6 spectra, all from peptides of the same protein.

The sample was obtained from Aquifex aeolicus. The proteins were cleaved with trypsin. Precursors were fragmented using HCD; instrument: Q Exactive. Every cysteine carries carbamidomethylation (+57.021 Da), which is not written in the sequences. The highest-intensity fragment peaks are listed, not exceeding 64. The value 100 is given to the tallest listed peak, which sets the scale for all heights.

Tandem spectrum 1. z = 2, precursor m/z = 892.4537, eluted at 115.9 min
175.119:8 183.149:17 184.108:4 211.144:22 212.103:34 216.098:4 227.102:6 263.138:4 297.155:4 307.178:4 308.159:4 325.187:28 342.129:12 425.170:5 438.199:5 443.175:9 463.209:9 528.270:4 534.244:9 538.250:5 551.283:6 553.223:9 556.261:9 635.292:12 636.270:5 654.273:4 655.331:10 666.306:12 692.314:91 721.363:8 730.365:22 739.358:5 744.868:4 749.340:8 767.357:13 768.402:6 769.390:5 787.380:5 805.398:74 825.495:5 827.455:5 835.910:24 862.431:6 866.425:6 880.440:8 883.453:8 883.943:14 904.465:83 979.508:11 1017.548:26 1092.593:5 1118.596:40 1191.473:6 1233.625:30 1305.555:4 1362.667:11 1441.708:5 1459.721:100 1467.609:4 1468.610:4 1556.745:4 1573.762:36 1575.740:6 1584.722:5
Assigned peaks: 175.119 y1 +R | 463.209 y4 +GCA | 534.244 y5 +A | 635.292 y6 +T | 692.314 y7 +G | 805.398 y8 +I | 904.465 y9 +V | 1017.548 y10 +I | 1118.596 y11 +T | 1233.625 y12 +D | 1362.667 y13 +E | 1459.721 y14 +P | 730.365 y14++ | 1573.762 y15 +N | 787.380 y15++ | 835.910 y16++ +P | 211.144 b2 +LP | 325.187 b3 +N | 551.283 b5 +PE | 666.306 b6 +D | 767.357 b7 +T | 880.440 b8 +I | 979.508 b9 +V | 1092.593 b10 +I | 1441.708 y14-H2O | 721.363 y14-H2O++ | 1556.745 y15-NH3 | 307.178 b3-H2O | 308.159 b3-NH3 | 749.340 b7-H2O | 862.431 b8-H2O | 183.149 a2 | 739.358 a7 | 883.453 precursor-H2O++ | 883.943 precursor-NH3++ | 184.108 int. PN-CO | 212.103 int. PN | 227.102 int. PE | 342.129 int. PED | 438.199 int. PNPE | 443.175 int. PEDT | 553.223 int. PNPED | 556.261 int. PEDTI | 654.273 int. PNPEDT | 655.331 int. PEDTIV
Best hit: LPNPEDTIVIGTAGCAR
Match confidence: 0.99

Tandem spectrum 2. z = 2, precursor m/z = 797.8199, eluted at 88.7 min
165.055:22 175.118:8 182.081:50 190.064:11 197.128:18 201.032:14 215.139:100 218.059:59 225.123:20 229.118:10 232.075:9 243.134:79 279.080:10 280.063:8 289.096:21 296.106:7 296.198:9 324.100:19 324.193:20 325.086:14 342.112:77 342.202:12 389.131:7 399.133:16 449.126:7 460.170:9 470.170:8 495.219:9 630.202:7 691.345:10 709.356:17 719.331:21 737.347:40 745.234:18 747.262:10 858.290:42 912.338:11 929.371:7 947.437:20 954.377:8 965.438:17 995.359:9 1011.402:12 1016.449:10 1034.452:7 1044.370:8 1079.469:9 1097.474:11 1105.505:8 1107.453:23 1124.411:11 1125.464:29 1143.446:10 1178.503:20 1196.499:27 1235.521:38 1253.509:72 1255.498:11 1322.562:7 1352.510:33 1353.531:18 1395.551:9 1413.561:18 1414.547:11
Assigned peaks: 182.081 y1 +Y | 342.112 y2 +C | 399.133 y3 +G | 470.170 y4 +A | 630.202 y5 +C | 858.290 y7 +PM | 995.359 y8 +H | 1352.510 y11 +VEE | 243.134 b2 +EL | 342.202 b3 +V | 737.347 b6 +EEH | 965.438 b8 +PM | 1125.464 b9 +C | 1196.499 b10 +A | 1413.561 b12 +GC | 324.100 y2-H2O | 225.123 b2-H2O | 324.193 b3-H2O | 719.331 b6-H2O | 947.437 b8-H2O | 1107.453 b9-H2O | 1178.503 b10-H2O | 1235.521 b11-H2O | 1395.551 b12-H2O | 215.139 a2 | 709.356 a6 | 1097.474 a9 | 190.064 int. GC-CO | 218.059 int. GC | 229.118 int. VE | 232.075 int. CA | 289.096 int. CAG | 389.131 int. PMC | 449.126 int. CAGC | 460.170 int. PMCA | 495.219 int. VEEH
Best hit: ELVEEHPMCAGCY
Match confidence: 0.99

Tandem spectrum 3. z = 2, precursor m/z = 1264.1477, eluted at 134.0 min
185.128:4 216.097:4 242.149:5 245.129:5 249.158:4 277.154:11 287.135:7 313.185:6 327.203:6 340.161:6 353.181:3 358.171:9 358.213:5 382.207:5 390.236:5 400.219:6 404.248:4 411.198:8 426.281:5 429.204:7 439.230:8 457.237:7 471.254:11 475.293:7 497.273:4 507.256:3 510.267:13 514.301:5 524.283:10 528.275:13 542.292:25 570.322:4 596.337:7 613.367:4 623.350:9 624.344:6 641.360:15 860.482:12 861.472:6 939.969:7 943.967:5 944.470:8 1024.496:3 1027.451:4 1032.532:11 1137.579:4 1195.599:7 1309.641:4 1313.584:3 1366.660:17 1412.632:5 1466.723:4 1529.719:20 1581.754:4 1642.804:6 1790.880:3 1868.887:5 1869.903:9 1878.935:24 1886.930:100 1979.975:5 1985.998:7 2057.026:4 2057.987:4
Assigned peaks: 404.248 y4 | 860.482 y9 | 1032.532 y11 +GD | 1195.599 y12 +Y | 1309.641 y13 +N | 1366.660 y14 +G | 1529.719 y15 +Y | 1642.804 y16 +I | 1886.930 y18 +PF | 943.967 y18++ | 1985.998 y19 +V | 2057.026 y20 +A | 185.128 b2 +AL | 400.219 b4 +SQ | 471.254 b5 +A | 542.292 b6 +A | 641.360 b7 +V | 1869.903 y18-NH3 | 382.207 b4-H2O | 524.283 b6-H2O | 623.350 b7-H2O | 514.301 a6 | 613.367 a7 | 216.097 int. SQ | 242.149 int. AAV | 245.129 int. PF | 249.158 int. IY-CO | 277.154 int. IY | 287.135 int. SQA | 358.171 int. SQAA | 358.213 int. PFI | 944.470 y18++ isotope
Best hit: ALSQAAVPFIYGNYGDTNAVASGLK
Match confidence: 0.99

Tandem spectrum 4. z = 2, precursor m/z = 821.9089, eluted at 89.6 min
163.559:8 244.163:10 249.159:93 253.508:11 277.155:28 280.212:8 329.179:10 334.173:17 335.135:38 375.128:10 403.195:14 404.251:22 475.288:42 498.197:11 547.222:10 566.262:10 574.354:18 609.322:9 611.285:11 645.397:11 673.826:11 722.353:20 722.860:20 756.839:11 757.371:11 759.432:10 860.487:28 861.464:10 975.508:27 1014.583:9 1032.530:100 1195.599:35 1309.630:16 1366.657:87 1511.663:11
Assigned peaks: 404.251 y4 | 475.288 y5 +A | 574.354 y6 +V | 645.397 y7 +A | 759.432 y8 +N | 860.487 y9 +T | 975.508 y10 +D | 1032.530 y11 +G | 1195.599 y12 +Y | 1309.630 y13 +N | 1366.657 y14 +G | 277.155 b2 +IY | 334.173 b3 +G | 611.285 b5 +NY | 756.839 y15-NH3++ | 249.159 a2 | 329.179 int. AVAS | 335.135 int. YGN | 498.197 int. YGNY
Best hit: IYGNYGDTNAVASGLK
Match confidence: 0.99

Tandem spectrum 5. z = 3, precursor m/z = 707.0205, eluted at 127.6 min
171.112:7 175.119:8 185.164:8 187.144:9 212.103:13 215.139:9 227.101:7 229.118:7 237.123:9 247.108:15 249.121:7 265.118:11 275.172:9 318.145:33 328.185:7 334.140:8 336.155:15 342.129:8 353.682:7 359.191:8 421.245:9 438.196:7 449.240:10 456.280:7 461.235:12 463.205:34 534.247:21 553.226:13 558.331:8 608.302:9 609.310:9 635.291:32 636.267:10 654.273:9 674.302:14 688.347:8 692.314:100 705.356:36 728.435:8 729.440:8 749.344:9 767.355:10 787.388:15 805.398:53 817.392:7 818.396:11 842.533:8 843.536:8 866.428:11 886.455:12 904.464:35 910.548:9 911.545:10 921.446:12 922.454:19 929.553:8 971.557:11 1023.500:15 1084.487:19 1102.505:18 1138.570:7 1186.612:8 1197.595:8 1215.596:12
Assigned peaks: 175.119 y1 +R | 463.205 y4 +GCA | 534.247 y5 +A | 635.291 y6 +T | 692.314 y7 +G | 805.398 y8 +I | 904.464 y9 +V | 787.388 y15++ | 265.118 b2 +YT | 336.155 b3 +A | 449.240 b4 +L | 1102.505 b10 | 1215.596 b11 +I | 674.302 y7-H2O | 886.455 y9-H2O | 247.108 b2-H2O | 1084.487 b10-H2O | 237.123 a2 | 421.245 a4 | 171.112 int. IG | 187.144 int. TI-CO | 212.103 int. PN | 215.139 int. TI | 227.101 int. PE | 342.129 int. PED | 438.196 int. PNPE | 553.226 int. PNPED | 654.273 int. PNPEDT
Best hit: YTALPNPEDTIVIGTAGCAR
Match confidence: 0.99

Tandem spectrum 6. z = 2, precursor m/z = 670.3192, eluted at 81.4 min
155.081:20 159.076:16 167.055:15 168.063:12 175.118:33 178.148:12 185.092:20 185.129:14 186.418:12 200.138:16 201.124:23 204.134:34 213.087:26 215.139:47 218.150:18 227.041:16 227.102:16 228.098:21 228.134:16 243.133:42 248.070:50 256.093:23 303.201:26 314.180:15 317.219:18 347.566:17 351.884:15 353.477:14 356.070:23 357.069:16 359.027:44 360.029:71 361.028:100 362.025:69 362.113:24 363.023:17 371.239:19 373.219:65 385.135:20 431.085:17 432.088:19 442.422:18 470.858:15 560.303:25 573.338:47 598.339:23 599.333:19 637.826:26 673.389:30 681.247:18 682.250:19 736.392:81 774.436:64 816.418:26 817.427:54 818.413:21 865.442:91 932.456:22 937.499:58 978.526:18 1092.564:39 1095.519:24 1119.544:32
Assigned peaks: 175.118 y1 +R | 373.219 y3 +PT | 573.338 y5 +SI | 736.392 y6 +Y | 865.442 y7 +E | 978.526 y8 +I | 1092.564 y9 +N | 248.070 b2 +SC | 362.113 b3 +N
Best hit: SCNIEYSIPTR
Match confidence: 0.99

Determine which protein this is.
Ferredoxin oxidoreductase beta subunit (forB2, O67230).

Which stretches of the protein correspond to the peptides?
ELVEEHPMCAGCY (43-55), YTALPNPEDTIVIGTAGCAR (64-83), LPNPEDTIVIGTAGCAR (67-83), ALSQAAVPFIYGNYGDTNAVASGLK (85-109), IYGNYGDTNAVASGLK (94-109), SCNIEYSIPTR (238-248).

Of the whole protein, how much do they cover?
69 out of 289 residues (24%).